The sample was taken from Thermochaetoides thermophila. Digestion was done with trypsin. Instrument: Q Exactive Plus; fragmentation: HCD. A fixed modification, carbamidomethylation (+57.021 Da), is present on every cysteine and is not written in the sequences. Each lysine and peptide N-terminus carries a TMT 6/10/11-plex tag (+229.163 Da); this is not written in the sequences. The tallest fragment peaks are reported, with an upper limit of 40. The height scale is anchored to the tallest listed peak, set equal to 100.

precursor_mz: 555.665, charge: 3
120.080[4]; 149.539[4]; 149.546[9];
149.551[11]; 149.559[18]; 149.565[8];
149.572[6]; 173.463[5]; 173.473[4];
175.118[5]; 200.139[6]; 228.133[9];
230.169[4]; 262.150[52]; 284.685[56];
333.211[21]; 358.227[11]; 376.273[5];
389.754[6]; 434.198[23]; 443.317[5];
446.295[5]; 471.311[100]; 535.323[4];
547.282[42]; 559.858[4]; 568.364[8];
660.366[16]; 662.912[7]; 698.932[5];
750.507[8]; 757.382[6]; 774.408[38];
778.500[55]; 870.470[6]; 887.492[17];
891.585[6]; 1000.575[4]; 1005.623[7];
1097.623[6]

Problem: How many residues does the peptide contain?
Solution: The peptide has 14 residues.

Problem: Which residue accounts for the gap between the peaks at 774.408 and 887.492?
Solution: The separation is 113.084, consistent with leucine or isoleucine (L/I) at residue mass 113.084.

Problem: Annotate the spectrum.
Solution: 175.118 y(1); 262.150 y(2); 434.198 y(4); 547.282 y(5); 660.366 y(6); 774.408 y(7); 887.492 y(8); 1000.575 y(9); 1097.623 y(10); 358.227 b(2); 471.311 b(3); 568.364 b(4); 778.500 b(6); 891.585 b(7); 1005.623 b(8); 757.382 y(7)-NH3; 870.470 y(8)-NH3; 443.317 a(3); 750.507 a(6); 200.139 internal LN-CO; 228.133 internal LN; 535.323 internal PPLLN; 230.169 cleaved tag

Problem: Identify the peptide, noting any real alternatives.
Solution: GALPPLLNLLGDSR [0.99]

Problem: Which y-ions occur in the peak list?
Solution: y1, y2, y4, y5, y6, y7, y8, y9 and y10.